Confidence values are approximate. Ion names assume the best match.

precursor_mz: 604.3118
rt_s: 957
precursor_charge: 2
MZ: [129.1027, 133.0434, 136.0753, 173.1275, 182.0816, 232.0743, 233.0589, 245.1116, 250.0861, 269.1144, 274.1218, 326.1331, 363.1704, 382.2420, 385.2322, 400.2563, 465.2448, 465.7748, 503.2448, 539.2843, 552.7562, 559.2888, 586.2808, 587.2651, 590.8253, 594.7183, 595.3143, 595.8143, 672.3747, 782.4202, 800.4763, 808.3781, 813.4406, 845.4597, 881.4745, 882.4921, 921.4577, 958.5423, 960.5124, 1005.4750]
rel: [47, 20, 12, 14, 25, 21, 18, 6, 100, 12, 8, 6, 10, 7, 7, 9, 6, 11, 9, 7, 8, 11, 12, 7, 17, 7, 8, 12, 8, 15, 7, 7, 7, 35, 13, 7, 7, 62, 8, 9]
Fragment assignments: 133.04: imm. C(cam), 232.07: y2-H2O, 250.09: y2, 363.17: y3, 382.24: b4-H2O, 400.26: b4, 595.31: parent-H2O^2, 808.38: y7, 845.46: b8, 921.46: y8, 958.54: b9
Proposed peptides:
1. GTKIKDAMIC[Carbamidomethyl]A [good]
Formula: C50H90N14O16S2
Error: -0.8 ppm
Share of listed intensity explained: 46%
Cleavages seen: 4 of 10
Peptide ends: one end was not made by the enzyme
Order not fixed by the main ion series: G1-K3, K5-M8, C10-A11

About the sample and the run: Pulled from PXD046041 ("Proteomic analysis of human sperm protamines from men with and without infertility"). The sample under study is from Homo sapiens. Sample conditions: material: sperm; extract: acid-extracted protamines, gel bands of protamine 1 and 2. Proteolytic enzyme: chymotrypsin. The experiment used Orbitrap Fusion Lumos as its mass spectrometer.